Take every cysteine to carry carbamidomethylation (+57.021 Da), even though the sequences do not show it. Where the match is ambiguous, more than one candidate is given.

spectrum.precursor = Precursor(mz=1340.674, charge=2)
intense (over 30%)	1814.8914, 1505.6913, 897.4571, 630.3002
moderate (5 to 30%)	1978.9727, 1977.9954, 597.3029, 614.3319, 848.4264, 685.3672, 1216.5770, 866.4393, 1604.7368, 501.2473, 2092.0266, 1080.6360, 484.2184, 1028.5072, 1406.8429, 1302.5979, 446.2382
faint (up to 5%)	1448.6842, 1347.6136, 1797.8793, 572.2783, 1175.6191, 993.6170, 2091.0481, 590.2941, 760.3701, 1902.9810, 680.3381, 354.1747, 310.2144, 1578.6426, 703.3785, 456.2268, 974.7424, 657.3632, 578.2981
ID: ASVGAGFLYPLVGTMSTMPGLPTRPC
How sure: 90%
Molecular formula: C119H190N30O34S3; Explained intensity: 70%; Bonds covered: 11 of 25; Protein's organism: Homo sapiens; Observed mass: 2679.333 Da
Peak annotations:
  1814.8914 y17
  1505.6913 y14
  897.4571 y8
  630.3002 y5
  1977.9954 y18
  848.4264 b9-18
  685.3672 b8-18
  1216.5770 y11
  866.4393 b9
  1604.7368 y15
  1028.5072 y9
  1448.6842 y13
  1347.6136 y12
  1797.8793 y17-17
  572.2783 b7-18
  2091.0481 y19
  590.2941 b7
  310.2144 internal-PLV
  703.3785 b8

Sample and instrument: Species of origin: Homo sapiens. The sample: strain: LoVo. Fragmented using HCD.